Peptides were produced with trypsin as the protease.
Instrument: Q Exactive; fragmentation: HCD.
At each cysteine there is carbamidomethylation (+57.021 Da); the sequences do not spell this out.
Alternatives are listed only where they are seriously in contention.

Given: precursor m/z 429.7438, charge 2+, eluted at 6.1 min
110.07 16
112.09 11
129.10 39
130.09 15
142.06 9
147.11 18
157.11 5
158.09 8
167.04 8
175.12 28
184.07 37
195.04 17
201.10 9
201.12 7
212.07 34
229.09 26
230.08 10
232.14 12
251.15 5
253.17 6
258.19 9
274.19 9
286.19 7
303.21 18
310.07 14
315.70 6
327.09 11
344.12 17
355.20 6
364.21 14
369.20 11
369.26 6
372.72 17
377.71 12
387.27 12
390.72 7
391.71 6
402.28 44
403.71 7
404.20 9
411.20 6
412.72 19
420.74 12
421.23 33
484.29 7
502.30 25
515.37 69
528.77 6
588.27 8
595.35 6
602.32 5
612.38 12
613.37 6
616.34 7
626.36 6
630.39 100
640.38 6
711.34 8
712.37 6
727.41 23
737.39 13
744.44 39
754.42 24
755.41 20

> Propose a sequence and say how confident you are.
NNDLVRK
P(correct): 99%

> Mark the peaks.
imm R-NH3	112.09
y1-H2O+	129.10
y1-NH3+	130.09
y1+	147.11
a2+	201.10
b2-NH3+	212.07
b2+	229.09
int. ND	230.08
y4++	258.19
y2-NH3+	286.19
y2+	303.21
y5++	315.70
b3-NH3+	327.09
b3+	344.12
y6-NH3++	364.21
int. LVR	369.26
y6++	372.72
y3+	402.28
p-H2O++	420.74
p-NH3++	421.23
int. DLVR	484.29
y4+	515.37
y5-H2O+	612.38
y5-NH3+	613.37
y5+	630.39
b6+	712.37
y6-NH3+	727.41
y6+	744.44

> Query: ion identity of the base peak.
The ion y5+ gives the peak at m/z 630.39; it corresponds to the last 5 residues (DLVRK), charge 1+.

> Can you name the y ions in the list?
y1, y2, y3, y4, y5 and y6.

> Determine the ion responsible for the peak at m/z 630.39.
Ion y5+ is the peak at m/z 630.39: the last 5 residues (DLVRK), charge 1+.

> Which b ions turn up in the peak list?
b2, b3 and b6.